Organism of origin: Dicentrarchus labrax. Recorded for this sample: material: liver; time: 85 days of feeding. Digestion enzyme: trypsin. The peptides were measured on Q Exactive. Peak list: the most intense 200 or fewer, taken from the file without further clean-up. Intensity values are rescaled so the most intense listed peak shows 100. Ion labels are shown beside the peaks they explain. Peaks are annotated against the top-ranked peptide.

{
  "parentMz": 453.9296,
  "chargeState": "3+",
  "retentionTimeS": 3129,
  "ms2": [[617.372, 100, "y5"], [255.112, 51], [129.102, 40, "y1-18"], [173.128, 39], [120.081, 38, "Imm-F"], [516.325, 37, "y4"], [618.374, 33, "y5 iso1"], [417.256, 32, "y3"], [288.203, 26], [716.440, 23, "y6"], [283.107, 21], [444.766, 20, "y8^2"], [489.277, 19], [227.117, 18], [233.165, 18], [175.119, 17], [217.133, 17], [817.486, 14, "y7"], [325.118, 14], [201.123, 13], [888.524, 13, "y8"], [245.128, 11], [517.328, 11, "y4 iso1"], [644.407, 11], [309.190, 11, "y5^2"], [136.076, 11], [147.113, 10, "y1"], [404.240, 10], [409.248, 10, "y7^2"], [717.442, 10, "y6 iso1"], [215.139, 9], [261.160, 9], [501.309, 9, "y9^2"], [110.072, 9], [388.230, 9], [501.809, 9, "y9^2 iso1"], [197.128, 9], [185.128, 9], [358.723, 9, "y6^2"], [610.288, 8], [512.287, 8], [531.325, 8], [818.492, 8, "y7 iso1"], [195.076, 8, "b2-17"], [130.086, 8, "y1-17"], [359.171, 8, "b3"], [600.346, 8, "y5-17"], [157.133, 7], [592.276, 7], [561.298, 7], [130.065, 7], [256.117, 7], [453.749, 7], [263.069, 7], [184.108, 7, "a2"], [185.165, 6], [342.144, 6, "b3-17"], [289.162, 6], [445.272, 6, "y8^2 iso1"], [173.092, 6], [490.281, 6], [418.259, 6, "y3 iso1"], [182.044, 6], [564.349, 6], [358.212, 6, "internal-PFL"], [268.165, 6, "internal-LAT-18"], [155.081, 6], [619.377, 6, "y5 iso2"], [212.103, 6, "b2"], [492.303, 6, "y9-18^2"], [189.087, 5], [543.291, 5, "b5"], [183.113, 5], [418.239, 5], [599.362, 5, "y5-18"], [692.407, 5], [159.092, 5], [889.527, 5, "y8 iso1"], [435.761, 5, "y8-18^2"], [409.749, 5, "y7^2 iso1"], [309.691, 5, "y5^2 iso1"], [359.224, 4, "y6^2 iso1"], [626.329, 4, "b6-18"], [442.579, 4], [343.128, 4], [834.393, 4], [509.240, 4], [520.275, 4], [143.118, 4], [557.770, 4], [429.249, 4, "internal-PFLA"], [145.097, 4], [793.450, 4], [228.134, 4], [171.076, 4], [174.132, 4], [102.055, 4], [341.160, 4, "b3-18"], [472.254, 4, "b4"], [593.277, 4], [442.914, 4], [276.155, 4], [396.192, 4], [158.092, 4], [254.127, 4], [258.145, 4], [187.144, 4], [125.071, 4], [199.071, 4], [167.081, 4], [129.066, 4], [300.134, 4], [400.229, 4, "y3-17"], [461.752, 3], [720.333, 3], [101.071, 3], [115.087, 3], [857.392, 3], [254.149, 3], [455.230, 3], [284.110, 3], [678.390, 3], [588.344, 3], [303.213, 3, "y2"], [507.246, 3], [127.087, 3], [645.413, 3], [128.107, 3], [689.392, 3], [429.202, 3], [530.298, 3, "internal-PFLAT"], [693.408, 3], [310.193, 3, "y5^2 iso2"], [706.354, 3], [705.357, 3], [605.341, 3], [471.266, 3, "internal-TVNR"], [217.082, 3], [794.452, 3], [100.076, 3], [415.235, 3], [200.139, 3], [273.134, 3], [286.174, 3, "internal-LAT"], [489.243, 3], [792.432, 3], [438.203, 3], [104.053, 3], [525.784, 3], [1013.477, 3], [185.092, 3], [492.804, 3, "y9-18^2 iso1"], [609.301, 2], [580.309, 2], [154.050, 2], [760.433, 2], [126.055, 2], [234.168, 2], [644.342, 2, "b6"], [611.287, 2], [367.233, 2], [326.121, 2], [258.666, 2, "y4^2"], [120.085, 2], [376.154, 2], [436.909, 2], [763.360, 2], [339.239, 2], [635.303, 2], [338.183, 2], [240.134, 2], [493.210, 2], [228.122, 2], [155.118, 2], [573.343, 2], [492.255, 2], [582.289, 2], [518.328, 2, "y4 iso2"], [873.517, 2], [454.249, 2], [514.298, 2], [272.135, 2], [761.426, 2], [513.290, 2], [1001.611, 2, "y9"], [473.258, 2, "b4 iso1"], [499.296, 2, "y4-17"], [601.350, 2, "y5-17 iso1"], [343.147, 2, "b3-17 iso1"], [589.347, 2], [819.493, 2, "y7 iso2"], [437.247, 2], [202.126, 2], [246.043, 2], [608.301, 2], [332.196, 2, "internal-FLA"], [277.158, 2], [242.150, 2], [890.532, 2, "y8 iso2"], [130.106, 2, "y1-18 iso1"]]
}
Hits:
1. NPFLATVTVNRK | confident, 99%
PTMs: none
Monoisotopic mass: 1358.7670 Da
Explained intensity: 44%
Residues whose order the peaks leave open: N1-P2